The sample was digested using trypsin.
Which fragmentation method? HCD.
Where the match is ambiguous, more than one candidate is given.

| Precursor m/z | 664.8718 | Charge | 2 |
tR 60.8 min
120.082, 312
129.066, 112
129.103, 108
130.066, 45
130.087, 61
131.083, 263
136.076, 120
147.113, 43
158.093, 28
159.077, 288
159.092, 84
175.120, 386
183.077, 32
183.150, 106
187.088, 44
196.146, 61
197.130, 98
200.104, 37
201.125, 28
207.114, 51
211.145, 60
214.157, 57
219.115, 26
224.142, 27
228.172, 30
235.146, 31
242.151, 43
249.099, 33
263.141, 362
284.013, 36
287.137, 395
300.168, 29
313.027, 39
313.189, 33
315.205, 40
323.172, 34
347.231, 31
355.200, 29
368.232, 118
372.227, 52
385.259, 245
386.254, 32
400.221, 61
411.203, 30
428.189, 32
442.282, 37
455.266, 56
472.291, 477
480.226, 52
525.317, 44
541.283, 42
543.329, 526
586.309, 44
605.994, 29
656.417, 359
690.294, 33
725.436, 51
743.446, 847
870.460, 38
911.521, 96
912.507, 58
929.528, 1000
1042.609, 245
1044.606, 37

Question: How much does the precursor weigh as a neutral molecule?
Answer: In daltons, 1327.729, from (m/z − 1.00728) × 2.

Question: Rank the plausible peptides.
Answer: {"SAQIWSLASPLR": "99%"}

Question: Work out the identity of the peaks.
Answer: 929.528 y8; 743.446 y7; 543.329 y5; 472.291 y4; 287.137 b3; 175.120 y1; 656.417 y6; 159.077 b2; 131.083 a2; 385.259 y3; 1042.609 y9; 368.232 y3-NH3; 183.150 internal PL-CO; 911.521 y8-H2O; 159.092 imm(W); 400.221 b4; 211.145 internal PL; 912.507 y8-NH3; 214.157 internal QI-CO; 455.266 y4-NH3; 372.227 y7^2; 725.436 y7-H2O; 525.317 y5-H2O; 242.151 internal QI; 200.104 internal AQ; 313.189 internal AQI; 201.125 internal SL; 158.093 y1-NH3